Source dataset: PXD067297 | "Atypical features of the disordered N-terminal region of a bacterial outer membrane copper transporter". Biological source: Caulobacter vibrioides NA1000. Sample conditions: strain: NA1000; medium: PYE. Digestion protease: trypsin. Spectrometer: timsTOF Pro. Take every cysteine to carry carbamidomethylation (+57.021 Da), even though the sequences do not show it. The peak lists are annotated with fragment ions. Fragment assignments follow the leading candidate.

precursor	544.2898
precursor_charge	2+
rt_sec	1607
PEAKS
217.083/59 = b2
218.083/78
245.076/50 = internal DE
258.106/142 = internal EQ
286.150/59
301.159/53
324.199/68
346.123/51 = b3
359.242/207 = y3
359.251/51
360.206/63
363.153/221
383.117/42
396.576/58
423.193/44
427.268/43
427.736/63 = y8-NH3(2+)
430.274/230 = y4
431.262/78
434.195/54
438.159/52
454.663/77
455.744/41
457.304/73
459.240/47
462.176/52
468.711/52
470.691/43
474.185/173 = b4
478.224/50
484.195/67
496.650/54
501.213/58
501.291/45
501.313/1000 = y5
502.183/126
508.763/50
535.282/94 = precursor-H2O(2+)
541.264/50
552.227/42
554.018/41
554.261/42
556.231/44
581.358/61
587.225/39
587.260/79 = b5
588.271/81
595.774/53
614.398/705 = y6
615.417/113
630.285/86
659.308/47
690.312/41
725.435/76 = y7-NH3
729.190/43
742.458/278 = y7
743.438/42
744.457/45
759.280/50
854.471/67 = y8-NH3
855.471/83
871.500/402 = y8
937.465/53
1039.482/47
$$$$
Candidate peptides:
1. TDEQIAAALR (confidence 99%)
Modified residues: none | Molecular formula: C45H78N14O17 | Precursor error: -1.7 ppm | Intensity explained: 56% | Cleavages seen: 6 of 9 | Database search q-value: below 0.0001 | Protein: ABC-2 type transport system permease protein (CCNA_00880, A0A0H3C6Q8) | Position in protein: 503-512 | Protein's organism: Caulobacter vibrioides | Order taken from the database: T1-D2, A8-R10